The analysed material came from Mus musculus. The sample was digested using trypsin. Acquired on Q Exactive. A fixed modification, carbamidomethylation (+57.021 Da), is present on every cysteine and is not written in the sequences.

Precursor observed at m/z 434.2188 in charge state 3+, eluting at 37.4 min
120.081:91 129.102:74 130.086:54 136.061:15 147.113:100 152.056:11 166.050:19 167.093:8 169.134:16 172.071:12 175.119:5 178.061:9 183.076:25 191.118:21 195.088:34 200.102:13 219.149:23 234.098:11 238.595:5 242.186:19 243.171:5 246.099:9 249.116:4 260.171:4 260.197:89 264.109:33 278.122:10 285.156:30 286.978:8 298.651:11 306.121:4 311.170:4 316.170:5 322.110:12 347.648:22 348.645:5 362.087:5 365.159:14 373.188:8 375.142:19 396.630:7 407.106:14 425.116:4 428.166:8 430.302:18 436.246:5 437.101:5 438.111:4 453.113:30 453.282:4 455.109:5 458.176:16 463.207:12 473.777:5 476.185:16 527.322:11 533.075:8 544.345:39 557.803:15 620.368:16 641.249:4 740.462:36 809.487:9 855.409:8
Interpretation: AQGHS(ph)PVNGLLK (0.99)
Theoretical neutral mass: 1299.6337 Da
Precursor mass error: +0.7 ppm
Intensity explained: 47%
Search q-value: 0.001
Protein: Cyclin-L2 (Ccnl2, Q9JJA7)
Residues: 362-373
Species: Mus musculus
Measured neutral mass: 1299.635 Da
Order taken from the database: A1-Q2, G3-S5, P6-V7, G9-L10
Peak assignments:
120.081 91 n/a
129.102 74 y1-18
130.086 54 y1-17
136.061 15 n/a
147.113 100 y1
152.056 11 n/a
166.050 19 n/a
167.093 8 n/a
169.134 16 n/a
172.071 12 n/a
175.119 5 n/a
178.061 9 n/a
183.076 25 b2-17
191.118 21 n/a
195.088 34 n/a
200.102 13 b2
219.149 23 n/a
234.098 11 n/a
238.595 5 n/a
242.186 19 y2-18
243.171 5 y2-17
246.099 9 n/a
249.116 4 n/a
260.171 4 n/a
260.197 89 y2
264.109 33 n/a
278.122 10 n/a
285.156 30 NGL internal
286.978 8 n/a
298.651 11 n/a
306.121 4 n/a
311.170 4 PVN internal
316.170 5 n/a
322.110 12 n/a
347.648 22 n/a
348.645 5 n/a
362.087 5 GHS(ph) internal
365.159 14 n/a
373.188 8 n/a
375.142 19 n/a
396.630 7 n/a
407.106 14 n/a
425.116 4 n/a
428.166 8 n/a
430.302 18 y4
436.246 5 n/a
437.101 5 n/a
438.111 4 n/a
453.113 30 n/a
453.282 4 n/a
455.109 5 n/a
458.176 16 n/a
463.207 12 b5-98
473.777 5 y9-98^2
476.185 16 n/a
527.322 11 y5-17
533.075 8 n/a
544.345 39 y5
557.803 15 n/a
620.368 16 n/a
641.249 4 n/a
740.462 36 y7
809.487 9 y8-98
855.409 8 n/a